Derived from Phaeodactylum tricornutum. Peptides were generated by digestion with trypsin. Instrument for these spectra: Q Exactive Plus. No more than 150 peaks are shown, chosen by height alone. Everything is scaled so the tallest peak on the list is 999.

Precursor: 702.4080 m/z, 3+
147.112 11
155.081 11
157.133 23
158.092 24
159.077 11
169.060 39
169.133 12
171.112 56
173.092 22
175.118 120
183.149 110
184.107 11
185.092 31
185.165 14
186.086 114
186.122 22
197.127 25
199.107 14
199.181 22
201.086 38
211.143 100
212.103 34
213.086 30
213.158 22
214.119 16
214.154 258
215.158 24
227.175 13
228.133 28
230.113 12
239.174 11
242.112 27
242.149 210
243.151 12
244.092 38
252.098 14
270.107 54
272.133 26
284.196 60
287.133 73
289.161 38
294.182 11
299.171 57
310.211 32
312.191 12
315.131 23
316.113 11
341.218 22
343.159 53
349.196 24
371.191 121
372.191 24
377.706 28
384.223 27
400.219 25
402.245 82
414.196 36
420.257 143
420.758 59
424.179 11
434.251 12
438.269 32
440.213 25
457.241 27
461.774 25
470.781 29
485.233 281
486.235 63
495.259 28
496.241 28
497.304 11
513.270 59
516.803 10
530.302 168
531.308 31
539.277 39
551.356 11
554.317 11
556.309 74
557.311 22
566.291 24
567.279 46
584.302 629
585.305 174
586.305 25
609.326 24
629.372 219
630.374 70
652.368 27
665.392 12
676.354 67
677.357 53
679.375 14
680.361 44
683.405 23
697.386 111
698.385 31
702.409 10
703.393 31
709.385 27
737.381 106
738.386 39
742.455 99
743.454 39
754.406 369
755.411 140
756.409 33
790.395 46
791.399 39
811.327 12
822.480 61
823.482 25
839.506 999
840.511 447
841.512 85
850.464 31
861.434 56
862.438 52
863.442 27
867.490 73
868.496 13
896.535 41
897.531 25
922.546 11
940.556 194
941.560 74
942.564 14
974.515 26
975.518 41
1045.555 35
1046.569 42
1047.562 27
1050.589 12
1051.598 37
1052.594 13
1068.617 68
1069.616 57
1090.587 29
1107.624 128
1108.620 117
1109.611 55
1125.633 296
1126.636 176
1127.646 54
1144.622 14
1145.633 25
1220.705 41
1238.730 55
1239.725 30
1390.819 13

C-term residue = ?
R, arginine.

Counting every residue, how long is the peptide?
19 residues in total.

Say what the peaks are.
158.092	y1-NH3
171.112	b1
173.092	internal AE-CO
175.118	y1
183.149	internal PL-CO
185.165	internal VL-CO
186.086	internal GQ
186.122	internal NV-CO
199.107	internal TP
199.181	internal LI-CO
201.086	internal AE
211.143	internal PL
212.103	internal QT-H2O
213.158	internal VL
214.119	internal NV
214.154	a2
215.158	a2 iso1
227.175	internal LI
228.133	internal VQ
230.113	internal QT
242.149	b2
243.151	b2 iso1
244.092	internal EN
272.133	y2-NH3
284.196	internal LGL
287.133	internal GQT
289.161	y2
294.182	internal TPL-H2O
299.171	internal IGQ
310.211	internal PLV
312.191	internal TPL
315.131	internal AEN
341.218	internal LVQ
343.159	internal ENV
371.191	b3
372.191	b3 iso1
384.223	internal NVLG
400.219	internal IGQT
402.245	y3
414.196	internal AENV
420.257	y7++
420.758	y7++ iso1
438.269	internal PLVQ
457.241	a4
461.774	y8-H2O++
470.781	y8++
485.233	b4
486.235	b4 iso1
530.302	y4
531.308	y4 iso1
551.356	internal PLVQL
554.317	y10-H2O++
556.309	a5
557.311	a5 iso1
566.291	b5-H2O
567.279	b5-NH3
584.302	b5
585.305	b5 iso1
586.305	b5 iso2
629.372	y5
630.374	y5 iso1
665.392	internal PLVQLN
679.375	b6-H2O
680.361	b6-NH3
697.386	b6
698.385	b6 iso1
702.409	precursor+++
737.381	b7-NH3
738.386	b7-NH3 iso1
742.455	y6
743.454	y6 iso1
754.406	b7
755.411	b7 iso1
756.409	b7 iso2
822.480	y7-NH3
823.482	y7-NH3 iso1
839.506	y7
840.511	y7 iso1
841.512	y7 iso2
850.464	b8-NH3
867.490	b8
868.496	b8 iso1
922.546	y8-H2O
940.556	y8
941.560	y8 iso1
942.564	y8 iso2
1068.617	y9
1069.616	y9 iso1
1107.624	y10-H2O
1108.620	y10-H2O iso1
1125.633	y10
1126.636	y10 iso1
1127.646	y10 iso2
1220.705	y11-H2O
1390.819	y13-H2O

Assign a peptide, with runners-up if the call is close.
(+57.02)-IAENVLGLIGQTPLVQLNR
Reliability: very likely

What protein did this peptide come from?
Tryptophan synthase beta chain-like PALP domain-containing protein (PTTT1_LOCUS30265, A0A8J9T8I4), residues 15 to 33.